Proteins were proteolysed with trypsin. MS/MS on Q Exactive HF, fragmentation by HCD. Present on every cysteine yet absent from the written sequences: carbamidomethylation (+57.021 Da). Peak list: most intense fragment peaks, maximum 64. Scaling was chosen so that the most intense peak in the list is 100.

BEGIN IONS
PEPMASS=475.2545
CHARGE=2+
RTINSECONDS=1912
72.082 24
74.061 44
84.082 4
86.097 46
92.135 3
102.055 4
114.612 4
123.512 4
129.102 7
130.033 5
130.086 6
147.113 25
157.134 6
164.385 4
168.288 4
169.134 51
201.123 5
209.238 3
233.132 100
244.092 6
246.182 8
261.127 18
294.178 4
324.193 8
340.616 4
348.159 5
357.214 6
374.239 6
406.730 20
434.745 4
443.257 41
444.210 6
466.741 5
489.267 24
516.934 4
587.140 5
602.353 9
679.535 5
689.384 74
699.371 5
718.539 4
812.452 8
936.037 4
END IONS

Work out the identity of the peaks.
mz,ion
147.11,y1
246.18,y2
374.24,y3
489.27,y4
602.35,y5
689.38,y6
261.13,b2
348.16,b3
129.10,y1-H2O
130.09,y1-NH3
357.21,y3-NH3
233.13,a2
443.26,precursor-CH4SO++
466.74,precursor-NH3++
201.12,int IS
244.09,int DQ
444.21,int SLDQ
72.08,Imm-V
84.08,Imm-K-NH3
86.10,Imm-L/I

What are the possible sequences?
#1 M[+15.9949]ISLDQVK	99%

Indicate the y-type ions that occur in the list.
y1, y2, y3, y4, y5 and y6.

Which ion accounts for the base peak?
m/z 233.132 is due to a2, that is, the first 2 residues (MI), charge 1+, minus CO.

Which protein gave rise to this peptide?
Uncharacterized protein ssr3122 (ssr3122, P73055), residues 1 to 8.